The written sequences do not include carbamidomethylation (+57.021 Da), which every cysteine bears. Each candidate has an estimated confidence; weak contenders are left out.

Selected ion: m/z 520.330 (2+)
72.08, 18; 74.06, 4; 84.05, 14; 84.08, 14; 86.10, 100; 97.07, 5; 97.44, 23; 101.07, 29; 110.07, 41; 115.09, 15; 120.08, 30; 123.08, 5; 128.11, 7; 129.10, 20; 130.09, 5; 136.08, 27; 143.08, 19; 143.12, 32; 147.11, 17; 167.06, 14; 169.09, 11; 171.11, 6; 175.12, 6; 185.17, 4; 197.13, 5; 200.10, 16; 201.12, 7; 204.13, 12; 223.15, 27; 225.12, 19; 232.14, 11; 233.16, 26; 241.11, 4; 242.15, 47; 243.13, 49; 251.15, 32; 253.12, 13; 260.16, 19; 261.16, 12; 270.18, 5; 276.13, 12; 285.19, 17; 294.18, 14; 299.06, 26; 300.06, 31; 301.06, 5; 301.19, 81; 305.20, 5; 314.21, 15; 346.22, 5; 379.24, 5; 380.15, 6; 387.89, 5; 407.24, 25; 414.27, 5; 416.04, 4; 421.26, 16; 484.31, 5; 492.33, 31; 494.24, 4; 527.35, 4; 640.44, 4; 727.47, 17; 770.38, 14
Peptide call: AAGISLLIPGK
How sure: 99%
Other candidates: none
Formula: C48H86N12O13
Monoisotopic mass: 1038.6437 Da
Matched intensity: 35%
Bond coverage: 9 of 10
Source protein: Rap1 GTPase-activating protein (Rap1gap, A2ALS7)
Residues: 193-203
Neutral mass: 1038.645 Da
Residues whose order the peaks leave open: none
Fragment matches:
* 147.11 = y1
* 204.13 = y2
* 301.19 = y3
* 414.27 = y4
* 527.35 = y5
* 640.44 = y6
* 727.47 = y7
* 143.08 = b2
* 200.10 = b3
* 129.10 = y1-H2O
* 130.09 = y1-NH3
* 115.09 = a2
* 242.15 = internal AGI
* 314.21 = internal ISL
* 84.08 = immonium K-NH3
* 86.10 = immonium L/I

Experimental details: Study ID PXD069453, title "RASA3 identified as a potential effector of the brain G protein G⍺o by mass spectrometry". The analysed material came from Mus musculus. The sample: material: whole brain lysate immunoprecipitate; treatment: control IgG IP; extract: gel plug in-gel tryptic digest. The proteins underwent trypsin digestion. Instrument used: Q Exactive Plus. Fragmentation used: HCD.